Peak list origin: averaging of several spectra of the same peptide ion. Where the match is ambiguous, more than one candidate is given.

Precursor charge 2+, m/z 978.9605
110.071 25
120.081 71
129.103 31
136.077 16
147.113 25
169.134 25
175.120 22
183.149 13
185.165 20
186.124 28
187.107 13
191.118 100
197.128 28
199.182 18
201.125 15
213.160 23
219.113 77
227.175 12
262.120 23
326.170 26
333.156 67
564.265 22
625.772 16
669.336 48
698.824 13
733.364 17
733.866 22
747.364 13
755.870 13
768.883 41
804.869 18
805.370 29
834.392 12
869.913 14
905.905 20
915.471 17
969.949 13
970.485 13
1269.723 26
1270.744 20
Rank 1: AFNVEGILC[Carbamidomethyl]LPIQDSDK and a potassium ion in place of a proton (+37.956 Da), position not fixed by the fragments
ID confidence: fairly high
From protein: Acetolactate synthase isozyme 1 small subunit (ilvN, P0ADF8)
Ions assigned:
110.071 25 ?
120.081 71 F immonium
129.103 31 y1-H2O
136.077 16 ?
147.113 25 y1
169.134 25 ?
175.120 22 ?
183.149 13 ?
185.165 20 ?
186.124 28 ?
187.107 13 ?
191.118 100 a2
197.128 28 ?
199.182 18 ?
201.125 15 ?
213.160 23 ?
219.113 77 b2
227.175 12 ?
262.120 23 ?
326.170 26 ?
333.156 67 b3
564.265 22 ?
625.772 16 ?
669.336 48 ?
698.824 13 ?
733.364 17 ?
733.866 22 ?
747.364 13 ?
755.870 13 ?
768.883 41 ?
804.869 18 ?
805.370 29 ?
834.392 12 ?
869.913 14 y15²⁺
905.905 20 ?
915.471 17 y8
969.949 13 precursor-H2O²⁺
970.485 13 ?
1269.723 26 ?
1270.744 20 ?

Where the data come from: The sample was obtained from Escherichia coli. Fragmentation: HCD.